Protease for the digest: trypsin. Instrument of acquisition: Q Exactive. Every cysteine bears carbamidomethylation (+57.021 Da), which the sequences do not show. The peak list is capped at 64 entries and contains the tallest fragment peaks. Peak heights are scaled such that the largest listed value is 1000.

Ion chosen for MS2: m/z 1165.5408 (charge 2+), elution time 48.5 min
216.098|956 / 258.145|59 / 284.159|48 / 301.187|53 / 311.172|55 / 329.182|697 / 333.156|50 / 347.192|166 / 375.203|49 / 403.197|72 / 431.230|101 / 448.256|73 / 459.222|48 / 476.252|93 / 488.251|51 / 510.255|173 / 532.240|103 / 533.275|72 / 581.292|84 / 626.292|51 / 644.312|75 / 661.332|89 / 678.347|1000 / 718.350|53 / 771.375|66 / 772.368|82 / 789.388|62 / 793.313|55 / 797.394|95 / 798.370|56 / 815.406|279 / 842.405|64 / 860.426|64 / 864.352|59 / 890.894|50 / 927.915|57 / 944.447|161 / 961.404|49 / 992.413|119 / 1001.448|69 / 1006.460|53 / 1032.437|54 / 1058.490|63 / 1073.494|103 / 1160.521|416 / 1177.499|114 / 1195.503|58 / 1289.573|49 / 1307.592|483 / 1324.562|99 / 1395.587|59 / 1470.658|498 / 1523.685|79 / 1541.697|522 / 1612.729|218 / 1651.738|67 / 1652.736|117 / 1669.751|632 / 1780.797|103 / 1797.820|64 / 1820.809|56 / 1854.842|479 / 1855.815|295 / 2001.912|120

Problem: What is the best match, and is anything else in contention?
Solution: TNLFGQGAAYFSEEHPAYAEK [0.99]

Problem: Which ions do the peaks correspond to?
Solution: 216.098 -> b2 | 258.145 -> y2-18 | 301.187 -> a3 | 311.172 -> b3-18 | 329.182 -> b3 | 333.156 -> int(FGQ) | 347.192 -> y3 | 375.203 -> int(NLF) | 403.197 -> int(PAYA) | 448.256 -> a4 | 459.222 -> b4-17 | 476.252 -> b4 | 510.255 -> y4 | 532.240 -> int(PAYAE) | 533.275 -> b5 | 581.292 -> y5 | 644.312 -> b6-17 | 661.332 -> b6 | 678.347 -> y6 | 718.350 -> b7 | 771.375 -> b8-18 | 772.368 -> b8-17 | 789.388 -> b8 | 797.394 -> y7-18 | 798.370 -> y7-17 | 815.406 -> y7 | 842.405 -> b9-18 | 860.426 -> b9 | 890.894 -> y16-17^2 | 927.915 -> y17^2 | 944.447 -> y8 | 1001.448 -> y18^2 | 1006.460 -> b10-17 | 1073.494 -> y9 | 1160.521 -> y10 | 1289.573 -> y11-18 | 1307.592 -> y11 | 1470.658 -> y12 | 1523.685 -> y13-18 | 1541.697 -> y13 | 1612.729 -> y14 | 1651.738 -> y15-18 | 1652.736 -> b15 | 1669.751 -> y15 | 1780.797 -> y16-17 | 1797.820 -> y16 | 1820.809 -> b17 | 1854.842 -> y17 | 2001.912 -> y18

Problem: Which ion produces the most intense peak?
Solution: The ion y6 accounts for m/z 678.347: the last 6 residues (PAYAEK), charge 1+.

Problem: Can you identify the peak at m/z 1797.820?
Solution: The peak at m/z 1797.820 comes from y16, that is, the last 16 residues (QGAAYFSEEHPAYAEK), charge 1+.

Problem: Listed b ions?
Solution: b2, b3, b4, b5, b6, b7, b8, b9, b15 and b17.